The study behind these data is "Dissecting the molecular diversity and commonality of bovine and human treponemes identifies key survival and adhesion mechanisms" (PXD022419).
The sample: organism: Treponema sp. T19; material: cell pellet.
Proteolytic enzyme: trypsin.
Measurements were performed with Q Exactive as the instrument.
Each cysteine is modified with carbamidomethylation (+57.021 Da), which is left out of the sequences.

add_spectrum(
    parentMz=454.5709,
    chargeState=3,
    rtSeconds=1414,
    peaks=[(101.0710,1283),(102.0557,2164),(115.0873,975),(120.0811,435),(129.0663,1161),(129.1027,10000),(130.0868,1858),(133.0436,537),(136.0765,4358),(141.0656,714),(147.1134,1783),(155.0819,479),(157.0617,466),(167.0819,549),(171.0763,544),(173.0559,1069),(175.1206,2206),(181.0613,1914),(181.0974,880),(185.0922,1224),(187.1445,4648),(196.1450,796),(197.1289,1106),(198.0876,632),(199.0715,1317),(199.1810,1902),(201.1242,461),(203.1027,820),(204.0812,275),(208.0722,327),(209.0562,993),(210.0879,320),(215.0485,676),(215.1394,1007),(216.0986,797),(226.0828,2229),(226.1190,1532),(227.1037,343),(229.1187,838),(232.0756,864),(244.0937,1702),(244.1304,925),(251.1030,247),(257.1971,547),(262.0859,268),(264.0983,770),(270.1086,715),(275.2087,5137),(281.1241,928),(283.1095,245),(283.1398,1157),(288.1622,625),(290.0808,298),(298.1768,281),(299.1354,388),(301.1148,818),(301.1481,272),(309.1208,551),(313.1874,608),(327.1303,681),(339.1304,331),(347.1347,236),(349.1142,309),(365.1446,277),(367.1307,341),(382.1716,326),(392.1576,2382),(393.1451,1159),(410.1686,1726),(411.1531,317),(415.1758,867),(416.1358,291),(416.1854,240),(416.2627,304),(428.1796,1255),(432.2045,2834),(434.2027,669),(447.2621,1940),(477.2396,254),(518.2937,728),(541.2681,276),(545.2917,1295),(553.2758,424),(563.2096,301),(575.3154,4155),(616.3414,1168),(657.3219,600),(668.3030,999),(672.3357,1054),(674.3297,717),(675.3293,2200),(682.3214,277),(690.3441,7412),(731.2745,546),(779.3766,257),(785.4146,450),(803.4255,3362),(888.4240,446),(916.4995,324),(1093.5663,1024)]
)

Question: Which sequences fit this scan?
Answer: ENTTIIDGAGDKK - firm, 99%

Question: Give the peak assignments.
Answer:
129.1027 → y1-H2O
690.3441 → y7
275.2087 → y2
575.3154 → y6
803.4255 → y8
226.0828 → b2-H2O
102.0557 → a1
447.2621 → y4
130.0868 → y1-NH3
147.1134 → y1
244.0937 → b2
428.1796 → b4-H2O
672.3357 → y7-H2O
301.1148 → internal DGAG
216.0986 → a2
518.2937 → y5
327.1303 → b3-H2O
288.1622 → y6++
257.1971 → y2-H2O
785.4146 → y8-H2O
541.2681 → b5-H2O

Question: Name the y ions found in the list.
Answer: y1, y2, y4, y5, y6, y7 and y8.

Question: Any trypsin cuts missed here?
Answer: Missed sites: 1, after K12.

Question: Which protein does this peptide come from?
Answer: Chaperonin GroEL (groEL, A0AA87TFM2, Treponema medium), residues 327 to 339.